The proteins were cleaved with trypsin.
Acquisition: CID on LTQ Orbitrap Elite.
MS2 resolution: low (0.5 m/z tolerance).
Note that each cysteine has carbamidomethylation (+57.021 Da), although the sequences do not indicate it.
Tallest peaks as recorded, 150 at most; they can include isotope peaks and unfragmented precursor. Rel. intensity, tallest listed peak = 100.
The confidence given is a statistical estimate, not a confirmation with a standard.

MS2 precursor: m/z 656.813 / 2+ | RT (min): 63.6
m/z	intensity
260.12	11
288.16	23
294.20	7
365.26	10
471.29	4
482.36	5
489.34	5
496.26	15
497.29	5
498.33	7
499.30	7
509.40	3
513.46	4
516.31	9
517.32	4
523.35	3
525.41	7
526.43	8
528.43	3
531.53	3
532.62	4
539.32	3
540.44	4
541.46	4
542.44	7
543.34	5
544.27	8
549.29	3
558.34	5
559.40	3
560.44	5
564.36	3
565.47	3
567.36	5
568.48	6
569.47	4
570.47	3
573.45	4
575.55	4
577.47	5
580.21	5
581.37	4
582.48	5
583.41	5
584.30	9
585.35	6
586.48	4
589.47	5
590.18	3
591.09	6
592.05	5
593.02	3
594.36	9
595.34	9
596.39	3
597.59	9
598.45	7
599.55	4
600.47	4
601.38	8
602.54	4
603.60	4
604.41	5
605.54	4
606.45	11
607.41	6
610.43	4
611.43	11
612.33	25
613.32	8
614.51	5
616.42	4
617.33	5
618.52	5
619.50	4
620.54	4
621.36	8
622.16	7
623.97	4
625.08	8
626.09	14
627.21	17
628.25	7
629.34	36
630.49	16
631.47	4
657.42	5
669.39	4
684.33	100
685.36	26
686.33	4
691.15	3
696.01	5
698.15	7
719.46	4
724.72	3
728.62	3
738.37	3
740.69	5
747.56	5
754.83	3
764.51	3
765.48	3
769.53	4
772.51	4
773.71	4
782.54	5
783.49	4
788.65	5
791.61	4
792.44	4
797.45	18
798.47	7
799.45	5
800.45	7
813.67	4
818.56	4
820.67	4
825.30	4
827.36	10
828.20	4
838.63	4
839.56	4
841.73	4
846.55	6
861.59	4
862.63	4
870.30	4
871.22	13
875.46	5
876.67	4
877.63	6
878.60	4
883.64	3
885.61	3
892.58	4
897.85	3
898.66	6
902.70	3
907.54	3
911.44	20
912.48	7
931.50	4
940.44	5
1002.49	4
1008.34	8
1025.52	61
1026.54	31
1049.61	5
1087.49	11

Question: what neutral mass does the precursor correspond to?
With 1.00728 as the proton mass, (m/z − 1.00728) × 2 = 1311.611 Da.

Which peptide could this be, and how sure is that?
TWNNIGMMAFK, probability 99%

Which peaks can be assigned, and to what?
684.33 [y6] | 1025.52 [y9] | 629.34 [b5] | 1026.54 [y9 isotope] | 685.36 [y6 isotope] | 612.33 [b5-NH3] | 288.16 [b2] | 911.44 [y8] | 797.45 [y7] | 627.21 [y5] | 630.49 [b5 isotope] | 496.26 [y4] | 260.12 [a2] | 606.45 [y10 2+] | 365.26 [y3] | 516.31 [b4] | 613.32 [b5-NH3 isotope] | 499.30 [b4-NH3] | 628.25 [y5 isotope] | 912.48 [y8 isotope] | 798.47 [y7 isotope] | 294.20 [y2] | 497.29 [y4 isotope] | 517.32 [b4 isotope] | 1002.49 [b9-NH3]